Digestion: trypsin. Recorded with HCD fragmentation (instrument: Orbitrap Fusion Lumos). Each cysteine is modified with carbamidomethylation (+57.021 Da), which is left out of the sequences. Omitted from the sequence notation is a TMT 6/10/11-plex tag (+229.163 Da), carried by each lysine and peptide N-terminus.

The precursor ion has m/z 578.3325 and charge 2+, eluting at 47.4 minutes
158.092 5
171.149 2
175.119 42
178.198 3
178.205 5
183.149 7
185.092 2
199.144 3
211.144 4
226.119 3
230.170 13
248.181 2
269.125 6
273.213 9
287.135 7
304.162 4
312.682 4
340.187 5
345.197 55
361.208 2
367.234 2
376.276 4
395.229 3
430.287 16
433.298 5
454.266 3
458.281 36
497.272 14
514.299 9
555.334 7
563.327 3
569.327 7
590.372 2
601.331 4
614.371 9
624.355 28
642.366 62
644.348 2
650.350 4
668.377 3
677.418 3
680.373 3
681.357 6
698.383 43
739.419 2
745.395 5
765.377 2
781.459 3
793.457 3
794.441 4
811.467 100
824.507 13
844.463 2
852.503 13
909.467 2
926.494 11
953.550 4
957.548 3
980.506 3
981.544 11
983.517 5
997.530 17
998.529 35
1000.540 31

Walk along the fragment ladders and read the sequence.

The precursor's neutral mass is 1154.650 Da, given m/z 578.3325 and charge 2+.

The y ions, taken from the C-terminus, build up from water plus a proton (19.018):
y1 175.119: +156.101 = R
y2 304.162: +129.043 = E
y4 514.299: +210.137 = possibly L/I + P
y5 601.331: +87.032 = S
y6 698.383: +97.052 = P
y7 811.467: +113.084 = L/I
What remains between the final y ion and the whole peptide (MH+)? 344.19 = D with the terminal +229.16

b series | from N-terminus | start H+ (1.007):
b1 345.197: +344.190 = D with the terminal +229.16
b2 458.281: +113.084 = L/I
b3 555.334: +97.053 = P
b4 642.366: +87.032 = S
b5 739.419: +97.053 = P
b6 852.503: +113.084 = L/I
b7 981.544: +129.041 = E
From the last b ion up to MH+ less water: 156.10 = R

Record: peptide DLPSPIER, matched; mass 1154.650 Da, calculated. Telling L from I takes more than these masses.

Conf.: almost certain
Annotation: 158.092 is y1-NH3, 175.119 is y1, 183.149 is int LP-CO, 185.092 is int PS, 211.144 is int LP, 230.170 is tag ion, 287.135 is y2-NH3, 304.162 is y2, 340.187 is int PIE, 345.197 is b1, 395.229 is int LPSP, 430.287 is a2, 458.281 is b2, 497.272 is y4-NH3, 514.299 is y4, 555.334 is b3, 569.327 is precursor-H2O^2, 601.331 is y5, 614.371 is a4, 624.355 is b4-H2O, 642.366 is b4, 680.373 is y6-H2O, 681.357 is y6-NH3, 698.383 is y6, 739.419 is b5, 793.457 is y7-H2O, 794.441 is y7-NH3, 811.467 is y7, 824.507 is a6, 852.503 is b6, 953.550 is a7, 981.544 is b7